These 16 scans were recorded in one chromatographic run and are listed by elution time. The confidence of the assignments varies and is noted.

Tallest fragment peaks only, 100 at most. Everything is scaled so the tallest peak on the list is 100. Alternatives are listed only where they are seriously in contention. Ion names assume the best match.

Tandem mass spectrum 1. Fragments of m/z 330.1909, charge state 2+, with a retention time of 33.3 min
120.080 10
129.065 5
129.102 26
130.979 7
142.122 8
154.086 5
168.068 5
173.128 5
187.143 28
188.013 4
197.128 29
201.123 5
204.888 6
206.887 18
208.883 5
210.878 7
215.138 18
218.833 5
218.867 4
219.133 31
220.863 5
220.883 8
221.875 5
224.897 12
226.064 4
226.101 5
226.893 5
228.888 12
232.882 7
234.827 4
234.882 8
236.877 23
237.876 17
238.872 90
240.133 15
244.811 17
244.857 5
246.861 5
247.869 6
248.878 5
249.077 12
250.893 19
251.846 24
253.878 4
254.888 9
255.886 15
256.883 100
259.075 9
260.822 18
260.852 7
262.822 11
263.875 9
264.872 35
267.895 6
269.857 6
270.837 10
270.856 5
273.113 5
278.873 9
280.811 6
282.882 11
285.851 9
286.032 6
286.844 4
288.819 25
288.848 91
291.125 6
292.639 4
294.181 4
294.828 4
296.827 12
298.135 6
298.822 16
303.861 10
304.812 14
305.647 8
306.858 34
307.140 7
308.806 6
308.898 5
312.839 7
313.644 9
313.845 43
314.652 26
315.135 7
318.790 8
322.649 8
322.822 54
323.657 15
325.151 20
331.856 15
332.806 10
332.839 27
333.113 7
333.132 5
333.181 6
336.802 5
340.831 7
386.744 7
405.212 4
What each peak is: none
Candidate sequences: unassigned
Measured neutral mass: 658.367 Da

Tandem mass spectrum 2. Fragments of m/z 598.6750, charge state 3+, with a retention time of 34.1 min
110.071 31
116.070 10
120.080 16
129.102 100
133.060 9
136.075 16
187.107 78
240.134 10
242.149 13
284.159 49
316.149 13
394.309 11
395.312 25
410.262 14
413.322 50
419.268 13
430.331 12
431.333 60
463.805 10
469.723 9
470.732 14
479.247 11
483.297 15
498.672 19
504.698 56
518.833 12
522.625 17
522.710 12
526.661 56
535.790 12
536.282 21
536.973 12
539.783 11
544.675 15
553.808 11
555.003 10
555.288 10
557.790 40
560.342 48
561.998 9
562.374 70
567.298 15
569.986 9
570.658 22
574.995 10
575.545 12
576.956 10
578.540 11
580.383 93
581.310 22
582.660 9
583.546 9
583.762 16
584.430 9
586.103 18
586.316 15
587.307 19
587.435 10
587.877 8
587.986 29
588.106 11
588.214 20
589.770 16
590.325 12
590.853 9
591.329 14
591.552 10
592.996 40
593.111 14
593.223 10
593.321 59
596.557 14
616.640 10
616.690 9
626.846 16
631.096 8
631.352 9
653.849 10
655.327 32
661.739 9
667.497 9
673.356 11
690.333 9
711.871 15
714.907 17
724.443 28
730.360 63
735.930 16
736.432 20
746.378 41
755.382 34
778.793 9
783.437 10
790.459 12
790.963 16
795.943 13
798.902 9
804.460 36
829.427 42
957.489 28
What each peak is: 187.107 (y2+), 567.298 (y5+), 730.360 (y6+), 829.427 (y7+), 957.489 (y8+), 479.247 (y8++), 535.790 (y9++), 242.149 (b2+), 724.443 (b6+), 419.268 (b7++), 483.297 (b8++), 735.930 (b12++), 804.460 (b13++), 470.732 (y8-NH3++), 591.329 (y10-NH3++), 410.262 (b7-H2O++), 795.943 (b13-NH3++), 592.996 (p-NH3+++), 110.071 (imm. H), 136.075 (imm. Y), 736.432 (b12++ isotope)
Candidate sequences:
#1 IQRTPKIQVYSRHPA, probability 0.99
Elemental formula: C80H132N26O21
Precursor error: -1.6 ppm
Intensity explained: 25%
Measured neutral mass: 1793.003 Da

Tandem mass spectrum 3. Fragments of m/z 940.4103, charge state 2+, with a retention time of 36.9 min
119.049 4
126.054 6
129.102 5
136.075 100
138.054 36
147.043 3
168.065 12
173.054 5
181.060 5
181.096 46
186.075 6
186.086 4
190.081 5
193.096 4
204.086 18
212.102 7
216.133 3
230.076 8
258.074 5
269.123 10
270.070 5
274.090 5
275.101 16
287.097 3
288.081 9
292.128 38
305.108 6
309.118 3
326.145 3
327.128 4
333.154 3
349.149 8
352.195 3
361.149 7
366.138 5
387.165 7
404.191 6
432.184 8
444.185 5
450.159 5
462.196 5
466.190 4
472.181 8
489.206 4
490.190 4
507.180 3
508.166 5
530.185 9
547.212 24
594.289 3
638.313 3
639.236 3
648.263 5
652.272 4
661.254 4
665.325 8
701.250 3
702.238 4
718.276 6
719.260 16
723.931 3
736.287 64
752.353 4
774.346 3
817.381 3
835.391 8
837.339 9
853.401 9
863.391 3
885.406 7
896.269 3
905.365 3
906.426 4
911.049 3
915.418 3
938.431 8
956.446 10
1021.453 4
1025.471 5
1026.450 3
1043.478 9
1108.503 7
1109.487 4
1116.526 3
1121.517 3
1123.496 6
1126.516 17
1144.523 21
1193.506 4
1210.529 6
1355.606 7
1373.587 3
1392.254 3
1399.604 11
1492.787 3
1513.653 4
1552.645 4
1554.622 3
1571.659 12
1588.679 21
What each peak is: 190.081 (y2+), 305.108 (y3+), 639.236 (y6+), 736.287 (y7+), 837.339 (y8+), 1123.496 (y11+), 1210.529 (y12+), 1373.587 (y13+), 1588.679 (y16+), 292.128 (b2+), 349.149 (b3+), 885.406 (b8+), 956.446 (b9+), 1043.478 (b10+), 1144.523 (b11+), 1355.606 (b13+), 173.054 (y2-NH3+), 287.097 (y3-H2O+), 288.081 (y3-NH3+), 450.159 (y4-H2O+), 507.180 (y5-H2O+), 508.166 (y5-NH3+), 718.276 (y7-H2O+), 719.260 (y7-NH3+), 1193.506 (y12-NH3+), 1513.653 (y15-H2O+), 1571.659 (y16-NH3+), 275.101 (b2-NH3+), 489.206 (b5-H2O+), 490.190 (b5-NH3+), 652.272 (b6-H2O+), 938.431 (b9-H2O+), 1025.471 (b10-H2O+), 1026.450 (b10-NH3+), 1126.516 (b11-H2O+), 1116.526 (a11+), 186.086 (internal-QG), 212.102 (internal-PN), 216.133 (internal-SK), 230.076 (internal-DN), 269.123 (internal-PNG), 432.184 (internal-PNGY), 547.212 (internal-PNGYD), 661.254 (internal-PNGYDN), 136.075 (imm. Y)
Candidate sequences:
#1 YQGGTYSKASTPNGYDNG, probability 0.99
Elemental formula: C80H114N22O31
Precursor error: +2.1 ppm
Intensity explained: 60%
Measured neutral mass: 1878.806 Da

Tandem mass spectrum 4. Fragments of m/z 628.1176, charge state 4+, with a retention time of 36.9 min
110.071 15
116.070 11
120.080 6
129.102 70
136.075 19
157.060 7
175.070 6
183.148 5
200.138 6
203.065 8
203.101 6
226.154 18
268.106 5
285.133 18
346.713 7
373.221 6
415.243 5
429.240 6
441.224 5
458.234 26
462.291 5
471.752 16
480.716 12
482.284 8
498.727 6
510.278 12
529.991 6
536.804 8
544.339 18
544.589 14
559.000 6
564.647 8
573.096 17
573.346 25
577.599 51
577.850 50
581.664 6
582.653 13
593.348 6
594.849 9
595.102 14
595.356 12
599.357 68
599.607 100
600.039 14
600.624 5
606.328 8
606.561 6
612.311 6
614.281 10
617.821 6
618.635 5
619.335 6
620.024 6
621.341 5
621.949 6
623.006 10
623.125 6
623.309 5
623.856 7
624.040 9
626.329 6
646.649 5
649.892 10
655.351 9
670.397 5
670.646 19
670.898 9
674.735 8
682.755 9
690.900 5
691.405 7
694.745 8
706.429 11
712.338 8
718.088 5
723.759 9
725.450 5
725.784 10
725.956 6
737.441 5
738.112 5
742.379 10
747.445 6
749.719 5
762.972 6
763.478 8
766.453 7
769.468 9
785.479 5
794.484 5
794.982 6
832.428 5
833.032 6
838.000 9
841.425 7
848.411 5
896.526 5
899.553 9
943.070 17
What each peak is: 614.281 (y6+), 742.379 (y7+), 725.956 (y13++), 769.468 (y14++), 838.000 (y15++), 559.000 (y15+++), 943.070 (y17++), 674.735 (y18+++), 723.759 (y19+++), 766.453 (y20+++), 599.357 (y21++++), 203.065 (y2-H2O+), 623.856 (p-NH3++++), 110.071 (imm. H), 120.080 (imm. F), 599.607 (y21++++ isotope)
Candidate sequences:
#1 DPKFHPLHSKIIIIKKGHAKDS, probability 0.90
Elemental formula: C116H189N33O29
Precursor error: +3.3 ppm
Intensity explained: 25%
Measured neutral mass: 2508.441 Da

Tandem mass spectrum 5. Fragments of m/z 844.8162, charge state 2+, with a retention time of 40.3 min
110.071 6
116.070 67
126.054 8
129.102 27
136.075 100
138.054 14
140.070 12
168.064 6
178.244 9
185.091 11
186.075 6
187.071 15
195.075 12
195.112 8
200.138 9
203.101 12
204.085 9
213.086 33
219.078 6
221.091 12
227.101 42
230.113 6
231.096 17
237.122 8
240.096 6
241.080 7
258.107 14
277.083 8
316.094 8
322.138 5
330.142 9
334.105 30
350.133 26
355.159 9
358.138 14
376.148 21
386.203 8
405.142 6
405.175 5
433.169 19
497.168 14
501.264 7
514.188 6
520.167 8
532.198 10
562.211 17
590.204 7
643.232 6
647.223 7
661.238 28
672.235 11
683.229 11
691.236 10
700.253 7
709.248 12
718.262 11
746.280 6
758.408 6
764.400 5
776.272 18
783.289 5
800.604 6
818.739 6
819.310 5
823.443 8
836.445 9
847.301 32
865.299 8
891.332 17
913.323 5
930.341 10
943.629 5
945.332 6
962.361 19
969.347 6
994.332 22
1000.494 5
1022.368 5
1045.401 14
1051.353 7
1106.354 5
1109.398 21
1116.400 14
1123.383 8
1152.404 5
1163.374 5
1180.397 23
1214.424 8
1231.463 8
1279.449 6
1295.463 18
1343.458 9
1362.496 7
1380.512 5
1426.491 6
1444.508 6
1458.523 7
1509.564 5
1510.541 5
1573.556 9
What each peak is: none
Candidate sequences: no reliable match
Measured neutral mass: 1687.618 Da

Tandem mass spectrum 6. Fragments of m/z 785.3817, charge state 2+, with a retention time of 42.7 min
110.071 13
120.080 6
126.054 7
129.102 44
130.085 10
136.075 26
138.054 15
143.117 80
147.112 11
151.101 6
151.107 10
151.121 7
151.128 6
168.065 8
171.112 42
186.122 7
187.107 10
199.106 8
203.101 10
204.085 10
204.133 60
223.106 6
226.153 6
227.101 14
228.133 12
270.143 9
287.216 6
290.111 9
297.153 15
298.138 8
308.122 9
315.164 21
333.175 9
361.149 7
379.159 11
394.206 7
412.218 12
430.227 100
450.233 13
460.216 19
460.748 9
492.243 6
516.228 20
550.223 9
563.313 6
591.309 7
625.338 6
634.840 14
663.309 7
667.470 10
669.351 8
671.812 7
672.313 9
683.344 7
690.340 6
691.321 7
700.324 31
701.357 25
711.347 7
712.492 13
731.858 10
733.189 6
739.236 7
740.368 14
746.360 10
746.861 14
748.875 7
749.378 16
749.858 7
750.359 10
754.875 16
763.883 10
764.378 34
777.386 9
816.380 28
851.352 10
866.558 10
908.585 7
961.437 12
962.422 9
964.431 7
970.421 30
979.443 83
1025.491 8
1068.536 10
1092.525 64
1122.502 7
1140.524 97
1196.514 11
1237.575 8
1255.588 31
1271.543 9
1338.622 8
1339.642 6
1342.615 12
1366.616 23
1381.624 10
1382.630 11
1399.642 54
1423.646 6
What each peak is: 147.112 (y1+), 204.133 (y2+), 333.175 (y3+), 430.227 (y4+), 701.357 (y6+), 816.380 (y7+), 979.443 (y8+), 1092.525 (y9+), 1255.588 (y10+), 1342.615 (y11+), 671.812 (y11++), 1399.642 (y12+), 700.324 (y12++), 749.858 (y13++), 171.112 (b2+), 228.133 (b3+), 315.164 (b4+), 591.309 (b6+), 1025.491 (b9+), 1140.524 (b10+), 1237.575 (b11+), 1366.616 (b12+), 1423.646 (b13+), 129.102 (y1-H2O+), 130.085 (y1-NH3+), 186.122 (y2-H2O+), 187.107 (y2-NH3+), 412.218 (y4-H2O+), 683.344 (y6-H2O+), 961.437 (y8-H2O+), 962.422 (y8-NH3+), 1381.624 (y12-H2O+), 691.321 (y12-H2O++), 297.153 (b4-H2O+), 460.216 (b5-H2O+), 143.117 (a2+), 563.313 (a6+), 1338.622 (a12+), 199.106 (internal-PE-CO), 227.101 (internal-PE), 290.111 (internal-GSY-H2O), 308.122 (internal-GSY), 550.223 (internal-YDRD), 136.075 (imm. Y), 672.313 (y11++ isotope), 750.359 (y13++ isotope), 1382.630 (y12-H2O+ isotope)
Candidate sequences:
#1 AVGSYIYDRDPEGK, probability 0.99
Elemental formula: C69H104N18O24
Precursor error: +1.1 ppm
Intensity explained: 67%
Measured neutral mass: 1568.749 Da

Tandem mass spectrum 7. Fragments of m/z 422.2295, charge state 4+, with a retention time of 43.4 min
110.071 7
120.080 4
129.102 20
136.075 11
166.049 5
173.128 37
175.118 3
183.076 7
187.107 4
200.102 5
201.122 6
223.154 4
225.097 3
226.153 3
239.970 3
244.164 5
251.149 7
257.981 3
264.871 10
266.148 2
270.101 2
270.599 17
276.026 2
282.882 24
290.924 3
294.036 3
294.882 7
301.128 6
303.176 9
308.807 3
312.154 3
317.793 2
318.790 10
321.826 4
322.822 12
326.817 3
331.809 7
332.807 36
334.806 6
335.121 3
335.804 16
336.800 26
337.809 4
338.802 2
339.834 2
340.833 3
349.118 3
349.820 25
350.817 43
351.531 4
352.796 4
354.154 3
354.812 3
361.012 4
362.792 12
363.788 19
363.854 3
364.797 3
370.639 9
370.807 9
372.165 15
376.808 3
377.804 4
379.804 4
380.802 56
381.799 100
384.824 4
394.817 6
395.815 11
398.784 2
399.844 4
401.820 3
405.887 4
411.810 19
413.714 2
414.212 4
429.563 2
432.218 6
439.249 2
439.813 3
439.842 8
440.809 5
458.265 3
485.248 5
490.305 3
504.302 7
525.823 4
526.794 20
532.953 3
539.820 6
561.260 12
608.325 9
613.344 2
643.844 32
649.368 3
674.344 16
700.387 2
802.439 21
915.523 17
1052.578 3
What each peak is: 175.118 (y1+), 303.176 (y2+), 432.218 (y3+), 561.260 (y4+), 674.344 (y5+), 802.439 (y6+), 915.523 (y7+), 458.265 (y7++), 1052.578 (y8+), 526.794 (y8++), 351.531 (y8+++), 608.325 (y9++), 405.887 (y9+++), 643.844 (y10++), 429.563 (y10+++), 700.387 (y11++), 200.102 (b2+), 414.212 (y3-H2O+), 183.076 (b2-NH3+), 372.165 (internal-AYH), 485.248 (internal-IAYH), 110.071 (imm. H), 136.075 (imm. Y)
Candidate sequences:
#1 AQSIAYHLKIEEQR, probability 0.99
Elemental formula: C74H120N22O23
Precursor error: -0.5 ppm
Intensity explained: 23%
Measured neutral mass: 1684.889 Da

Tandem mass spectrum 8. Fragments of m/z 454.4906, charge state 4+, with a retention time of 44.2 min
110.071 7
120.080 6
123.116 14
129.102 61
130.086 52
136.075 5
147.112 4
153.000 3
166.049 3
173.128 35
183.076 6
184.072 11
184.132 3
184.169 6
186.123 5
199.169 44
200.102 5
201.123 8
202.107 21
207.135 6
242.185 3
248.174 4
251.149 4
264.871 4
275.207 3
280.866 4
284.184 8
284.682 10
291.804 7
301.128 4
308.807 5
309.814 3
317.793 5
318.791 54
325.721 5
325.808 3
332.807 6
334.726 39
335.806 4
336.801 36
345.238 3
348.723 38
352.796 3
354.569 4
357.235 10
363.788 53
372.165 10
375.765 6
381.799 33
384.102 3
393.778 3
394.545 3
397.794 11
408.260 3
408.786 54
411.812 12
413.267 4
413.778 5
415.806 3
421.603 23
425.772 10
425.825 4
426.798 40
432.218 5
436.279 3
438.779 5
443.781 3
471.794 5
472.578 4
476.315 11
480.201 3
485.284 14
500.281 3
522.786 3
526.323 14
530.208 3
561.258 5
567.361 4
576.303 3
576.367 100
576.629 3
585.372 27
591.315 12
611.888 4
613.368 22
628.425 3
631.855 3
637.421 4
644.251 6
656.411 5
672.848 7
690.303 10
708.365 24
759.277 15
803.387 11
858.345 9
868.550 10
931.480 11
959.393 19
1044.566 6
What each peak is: 432.218 (y3+), 561.258 (y4+), 690.303 (y5+), 803.387 (y6+), 931.480 (y7+), 1044.566 (y8+), 522.786 (y8++), 591.315 (y9++), 394.545 (y9+++), 672.848 (y10++), 708.365 (y11++), 472.578 (y11+++), 200.102 (b2+), 183.076 (b2-NH3+), 110.071 (imm. H), 136.075 (imm. Y)
Candidate sequences:
#1 AQSIAYHLKIEEQRE, probability 0.90
Elemental formula: C79H127N23O26
Precursor error: +0.6 ppm
Intensity explained: 10%
Measured neutral mass: 1813.933 Da

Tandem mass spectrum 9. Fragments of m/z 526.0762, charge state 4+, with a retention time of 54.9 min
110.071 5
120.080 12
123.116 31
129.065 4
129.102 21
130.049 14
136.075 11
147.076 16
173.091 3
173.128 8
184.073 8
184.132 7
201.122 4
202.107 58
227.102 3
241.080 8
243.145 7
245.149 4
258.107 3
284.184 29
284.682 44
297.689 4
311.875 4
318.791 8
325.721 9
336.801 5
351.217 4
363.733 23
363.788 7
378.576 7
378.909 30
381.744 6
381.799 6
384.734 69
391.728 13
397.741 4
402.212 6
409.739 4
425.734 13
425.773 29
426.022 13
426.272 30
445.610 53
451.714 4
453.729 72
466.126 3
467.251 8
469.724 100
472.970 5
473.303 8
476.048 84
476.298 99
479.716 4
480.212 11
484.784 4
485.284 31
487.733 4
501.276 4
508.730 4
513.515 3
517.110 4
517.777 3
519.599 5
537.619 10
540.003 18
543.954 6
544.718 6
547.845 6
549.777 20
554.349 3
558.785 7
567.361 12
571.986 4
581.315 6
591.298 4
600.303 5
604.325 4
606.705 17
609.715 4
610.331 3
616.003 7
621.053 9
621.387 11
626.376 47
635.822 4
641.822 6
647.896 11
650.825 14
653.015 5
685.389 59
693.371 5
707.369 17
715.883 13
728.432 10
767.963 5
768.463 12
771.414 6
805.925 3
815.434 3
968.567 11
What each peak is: none
Candidate sequences: unknown
Measured neutral mass: 2100.276 Da

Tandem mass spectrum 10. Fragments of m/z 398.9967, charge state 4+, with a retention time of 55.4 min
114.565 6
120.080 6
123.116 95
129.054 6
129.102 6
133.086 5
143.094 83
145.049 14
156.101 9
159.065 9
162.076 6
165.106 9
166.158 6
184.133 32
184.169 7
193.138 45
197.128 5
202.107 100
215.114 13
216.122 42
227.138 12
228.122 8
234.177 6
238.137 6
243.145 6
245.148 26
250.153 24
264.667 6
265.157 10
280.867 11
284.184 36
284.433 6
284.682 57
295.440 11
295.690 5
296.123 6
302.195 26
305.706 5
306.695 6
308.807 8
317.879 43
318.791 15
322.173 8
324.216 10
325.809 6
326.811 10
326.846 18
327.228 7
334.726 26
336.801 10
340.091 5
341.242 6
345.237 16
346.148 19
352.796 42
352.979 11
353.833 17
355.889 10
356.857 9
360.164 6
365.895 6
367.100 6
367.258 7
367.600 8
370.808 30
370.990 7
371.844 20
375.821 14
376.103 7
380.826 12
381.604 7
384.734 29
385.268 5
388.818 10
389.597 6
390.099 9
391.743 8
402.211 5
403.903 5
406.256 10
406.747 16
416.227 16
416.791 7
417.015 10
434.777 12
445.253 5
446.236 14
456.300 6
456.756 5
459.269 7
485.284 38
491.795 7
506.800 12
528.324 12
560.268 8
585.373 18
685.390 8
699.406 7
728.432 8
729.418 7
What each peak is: none
Candidate sequences: none found
Measured neutral mass: 1591.958 Da

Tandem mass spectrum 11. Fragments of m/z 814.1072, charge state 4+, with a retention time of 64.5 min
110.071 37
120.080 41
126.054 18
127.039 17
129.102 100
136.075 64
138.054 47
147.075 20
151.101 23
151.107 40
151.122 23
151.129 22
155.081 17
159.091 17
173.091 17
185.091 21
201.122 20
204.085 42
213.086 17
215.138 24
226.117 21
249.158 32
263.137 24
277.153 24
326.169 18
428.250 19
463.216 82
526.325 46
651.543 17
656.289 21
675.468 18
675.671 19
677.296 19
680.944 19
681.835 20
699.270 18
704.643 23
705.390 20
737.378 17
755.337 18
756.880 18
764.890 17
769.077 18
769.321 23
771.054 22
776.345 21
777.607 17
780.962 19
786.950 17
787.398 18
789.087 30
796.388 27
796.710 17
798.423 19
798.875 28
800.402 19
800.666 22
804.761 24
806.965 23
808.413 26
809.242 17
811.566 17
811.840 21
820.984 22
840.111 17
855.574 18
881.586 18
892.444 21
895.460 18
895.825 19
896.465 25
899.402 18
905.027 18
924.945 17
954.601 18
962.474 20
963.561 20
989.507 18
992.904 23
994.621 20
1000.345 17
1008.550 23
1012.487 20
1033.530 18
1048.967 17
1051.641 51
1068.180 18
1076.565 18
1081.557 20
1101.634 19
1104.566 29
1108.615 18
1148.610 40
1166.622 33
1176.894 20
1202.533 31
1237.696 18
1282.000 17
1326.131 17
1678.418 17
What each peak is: none
Candidate sequences: not identified
Measured neutral mass: 3252.400 Da

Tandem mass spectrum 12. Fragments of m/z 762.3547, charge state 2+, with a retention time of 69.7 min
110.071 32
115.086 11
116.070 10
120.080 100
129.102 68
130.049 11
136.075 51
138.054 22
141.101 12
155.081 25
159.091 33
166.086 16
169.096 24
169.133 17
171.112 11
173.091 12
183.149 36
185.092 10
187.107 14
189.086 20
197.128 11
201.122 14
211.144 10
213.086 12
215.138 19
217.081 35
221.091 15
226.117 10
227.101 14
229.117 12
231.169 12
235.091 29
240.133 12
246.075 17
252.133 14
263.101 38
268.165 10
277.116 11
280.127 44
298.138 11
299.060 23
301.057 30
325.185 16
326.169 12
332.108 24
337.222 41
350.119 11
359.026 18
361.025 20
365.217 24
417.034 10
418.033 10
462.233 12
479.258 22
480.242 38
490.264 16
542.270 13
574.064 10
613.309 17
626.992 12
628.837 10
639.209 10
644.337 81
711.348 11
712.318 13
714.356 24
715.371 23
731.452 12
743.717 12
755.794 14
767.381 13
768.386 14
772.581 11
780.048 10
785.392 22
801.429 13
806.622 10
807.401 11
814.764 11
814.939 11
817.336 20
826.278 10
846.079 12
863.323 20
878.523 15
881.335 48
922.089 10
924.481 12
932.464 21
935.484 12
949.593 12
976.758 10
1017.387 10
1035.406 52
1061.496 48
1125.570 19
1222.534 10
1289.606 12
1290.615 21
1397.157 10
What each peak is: 235.091 (y2+), 350.119 (y3+), 542.270 (b5+), 613.309 (b6+), 714.356 (b7+), 785.392 (b8+), 932.464 (b9+), 1061.496 (b10+), 1289.606 (b12+), 217.081 (y2-H2O+), 332.108 (y3-H2O+), 240.133 (b3-H2O+), 767.381 (b8-H2O+), 110.071 (imm. H), 120.080 (imm. F)
Candidate sequences:
#1 ASVFHATAFELDTD, probability 0.99
Elemental formula: C68H98N16O24
Precursor error: +0.6 ppm
Intensity explained: 21%
Measured neutral mass: 1522.695 Da

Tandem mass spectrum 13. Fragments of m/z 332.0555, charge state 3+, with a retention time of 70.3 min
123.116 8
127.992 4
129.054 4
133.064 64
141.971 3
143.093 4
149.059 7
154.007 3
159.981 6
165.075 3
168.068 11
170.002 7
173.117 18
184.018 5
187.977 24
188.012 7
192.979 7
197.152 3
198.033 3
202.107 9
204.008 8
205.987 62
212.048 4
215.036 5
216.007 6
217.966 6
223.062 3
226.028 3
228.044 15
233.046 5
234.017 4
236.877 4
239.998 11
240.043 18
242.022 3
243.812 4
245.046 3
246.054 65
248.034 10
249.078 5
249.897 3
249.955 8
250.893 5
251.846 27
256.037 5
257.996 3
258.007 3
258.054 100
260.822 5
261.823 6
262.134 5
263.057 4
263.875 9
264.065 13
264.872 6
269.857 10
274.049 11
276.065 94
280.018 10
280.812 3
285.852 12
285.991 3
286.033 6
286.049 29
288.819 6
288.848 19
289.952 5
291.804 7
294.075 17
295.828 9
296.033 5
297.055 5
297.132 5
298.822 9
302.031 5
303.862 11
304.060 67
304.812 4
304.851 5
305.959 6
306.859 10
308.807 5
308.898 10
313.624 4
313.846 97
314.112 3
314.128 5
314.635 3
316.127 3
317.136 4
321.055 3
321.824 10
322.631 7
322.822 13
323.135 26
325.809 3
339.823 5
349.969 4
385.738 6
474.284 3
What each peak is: none
Candidate sequences: no confident match
Measured neutral mass: 993.145 Da

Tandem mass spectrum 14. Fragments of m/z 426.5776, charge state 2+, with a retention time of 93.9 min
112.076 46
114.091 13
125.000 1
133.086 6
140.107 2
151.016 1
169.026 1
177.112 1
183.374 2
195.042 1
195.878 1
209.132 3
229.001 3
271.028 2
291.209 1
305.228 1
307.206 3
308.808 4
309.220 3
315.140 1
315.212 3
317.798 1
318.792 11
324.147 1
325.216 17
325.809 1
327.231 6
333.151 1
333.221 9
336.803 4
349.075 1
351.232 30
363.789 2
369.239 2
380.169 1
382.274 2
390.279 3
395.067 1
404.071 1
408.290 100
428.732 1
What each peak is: none
Candidate sequences: no confident match
Measured neutral mass: 851.141 Da

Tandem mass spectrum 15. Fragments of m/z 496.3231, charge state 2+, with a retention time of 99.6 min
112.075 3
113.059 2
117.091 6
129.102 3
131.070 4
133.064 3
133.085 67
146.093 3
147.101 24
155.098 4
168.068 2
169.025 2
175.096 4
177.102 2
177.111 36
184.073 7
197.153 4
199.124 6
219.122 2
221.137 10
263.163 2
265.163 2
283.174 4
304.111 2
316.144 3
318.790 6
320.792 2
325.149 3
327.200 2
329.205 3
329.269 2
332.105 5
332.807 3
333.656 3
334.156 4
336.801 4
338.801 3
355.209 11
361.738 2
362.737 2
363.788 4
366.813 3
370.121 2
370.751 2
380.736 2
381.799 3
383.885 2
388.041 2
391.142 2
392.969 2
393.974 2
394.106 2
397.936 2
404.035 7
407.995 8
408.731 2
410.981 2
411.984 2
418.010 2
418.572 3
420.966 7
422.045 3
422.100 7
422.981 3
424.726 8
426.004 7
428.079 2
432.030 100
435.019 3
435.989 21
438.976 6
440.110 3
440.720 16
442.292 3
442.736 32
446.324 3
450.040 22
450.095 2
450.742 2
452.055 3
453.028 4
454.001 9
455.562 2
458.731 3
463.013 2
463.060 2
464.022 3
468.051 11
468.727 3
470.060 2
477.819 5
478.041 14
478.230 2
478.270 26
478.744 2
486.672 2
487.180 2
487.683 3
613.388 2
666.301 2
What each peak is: none
Candidate sequences: not identified
Measured neutral mass: 990.632 Da

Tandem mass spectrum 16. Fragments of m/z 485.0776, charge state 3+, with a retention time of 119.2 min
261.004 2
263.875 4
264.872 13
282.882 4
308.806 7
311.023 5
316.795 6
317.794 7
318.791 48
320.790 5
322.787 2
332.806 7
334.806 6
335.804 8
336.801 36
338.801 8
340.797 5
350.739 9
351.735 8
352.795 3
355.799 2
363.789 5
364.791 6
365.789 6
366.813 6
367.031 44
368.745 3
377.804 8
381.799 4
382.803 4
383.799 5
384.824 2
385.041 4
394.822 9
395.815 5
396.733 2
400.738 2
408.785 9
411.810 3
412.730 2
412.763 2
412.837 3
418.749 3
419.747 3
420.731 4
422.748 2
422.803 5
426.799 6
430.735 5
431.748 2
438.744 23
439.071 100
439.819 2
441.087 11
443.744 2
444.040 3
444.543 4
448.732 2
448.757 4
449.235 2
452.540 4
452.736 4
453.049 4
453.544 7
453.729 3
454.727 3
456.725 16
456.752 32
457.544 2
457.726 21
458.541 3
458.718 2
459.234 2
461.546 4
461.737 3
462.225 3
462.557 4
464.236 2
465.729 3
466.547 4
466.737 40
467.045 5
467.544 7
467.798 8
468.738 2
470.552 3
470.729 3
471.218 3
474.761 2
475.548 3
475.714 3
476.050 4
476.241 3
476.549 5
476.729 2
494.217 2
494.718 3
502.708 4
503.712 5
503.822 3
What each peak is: none
Candidate sequences: unknown
Measured neutral mass: 1452.211 Da

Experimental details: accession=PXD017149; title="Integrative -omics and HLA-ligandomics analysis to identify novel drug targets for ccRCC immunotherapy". Organism(s): Homo sapiens. Experimental condition: material: tumor tissue; clinical group: clear cell renal cell carcinoma; extract: HLA class II peptides (Tü39 and L243 immunoprecipitation). No digest: the peptides were measured without adding a protease. Instrument: LTQ Orbitrap; fragmentation: HCD.